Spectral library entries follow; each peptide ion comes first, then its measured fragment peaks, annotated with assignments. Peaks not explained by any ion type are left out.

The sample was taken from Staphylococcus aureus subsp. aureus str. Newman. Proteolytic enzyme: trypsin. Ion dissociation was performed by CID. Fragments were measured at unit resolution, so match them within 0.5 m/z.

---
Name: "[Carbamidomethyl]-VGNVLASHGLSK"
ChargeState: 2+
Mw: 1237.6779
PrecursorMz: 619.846
masses: [214.07,328.18,399.30,404.21,427.20,428.34,513.41,523.38,540.32,610.64,628.32,699.41,700.41,812.49,813.51,911.56,1005.55,1025.62,1026.69,1082.58,1092.70]
heights: [8,32,12,15,49,8,16,9,16,42,26,72,14,100,20,17,19,25,9,16,9]
label: ["b2","b3","a4","y4","b4","b4 M+1","y10++","b5-NH3 or y5-H2O","b5","p-H2O++","y6","y7","y7 M+1","y8","y8 M+1","y9","b10","y10","y10 M+1","y11","b11"]
Match confidence: 90%